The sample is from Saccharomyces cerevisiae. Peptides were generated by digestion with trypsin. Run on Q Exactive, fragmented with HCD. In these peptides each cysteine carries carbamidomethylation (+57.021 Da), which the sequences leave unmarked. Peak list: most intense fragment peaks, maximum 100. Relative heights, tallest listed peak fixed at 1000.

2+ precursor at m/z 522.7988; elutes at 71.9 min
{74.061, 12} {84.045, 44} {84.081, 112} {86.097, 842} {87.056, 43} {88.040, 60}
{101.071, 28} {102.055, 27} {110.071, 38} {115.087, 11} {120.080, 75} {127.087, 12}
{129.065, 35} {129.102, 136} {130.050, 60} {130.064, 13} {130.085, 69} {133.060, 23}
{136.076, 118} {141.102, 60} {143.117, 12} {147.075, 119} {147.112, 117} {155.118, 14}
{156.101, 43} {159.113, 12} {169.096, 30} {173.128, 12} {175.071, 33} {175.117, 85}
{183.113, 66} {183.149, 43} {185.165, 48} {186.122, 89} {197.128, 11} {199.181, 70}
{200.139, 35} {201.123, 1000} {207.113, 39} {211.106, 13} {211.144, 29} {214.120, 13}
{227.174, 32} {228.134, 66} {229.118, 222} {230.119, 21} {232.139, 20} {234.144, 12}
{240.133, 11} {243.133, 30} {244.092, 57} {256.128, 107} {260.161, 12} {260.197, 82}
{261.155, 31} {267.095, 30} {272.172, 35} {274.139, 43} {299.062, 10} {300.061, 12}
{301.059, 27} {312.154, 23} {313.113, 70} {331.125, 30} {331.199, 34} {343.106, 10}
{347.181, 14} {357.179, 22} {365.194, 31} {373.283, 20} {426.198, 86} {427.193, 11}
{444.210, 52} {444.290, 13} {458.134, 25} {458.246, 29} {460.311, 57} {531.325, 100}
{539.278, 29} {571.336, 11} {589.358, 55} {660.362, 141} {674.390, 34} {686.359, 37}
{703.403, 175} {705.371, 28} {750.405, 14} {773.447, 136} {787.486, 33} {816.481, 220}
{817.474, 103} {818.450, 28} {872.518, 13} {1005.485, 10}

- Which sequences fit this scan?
  DIINESILK
ID confidence: high

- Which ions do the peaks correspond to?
  201.12 = a2 | 86.10 = immonium L/I | 229.12 = b2 | 816.48 = y7 | 703.40 = y6 | 129.10 = y1-H2O | 147.11 = y1 | 84.08 = immonium K-NH3 | 260.20 = y2 | 199.18 = int(II-CO) | 313.11 = int(NES-H2O) | 130.09 = y1-NH3 | 228.13 = int(IN) | 88.04 = a1 | 244.09 = int(NE) | 460.31 = y4 | 589.36 = y5 | 444.21 = int(INES) | 84.05 = immonium E-H2O | 87.06 = immonium N | 686.36 = y6-NH3 | 200.14 = int(IN-CO) | 227.17 = int(II) | 331.13 = int(NES) | 102.06 = immonium E | 357.18 = int(INE) | 373.28 = y3 | 211.11 = b2-H2O | 571.34 = y5-H2O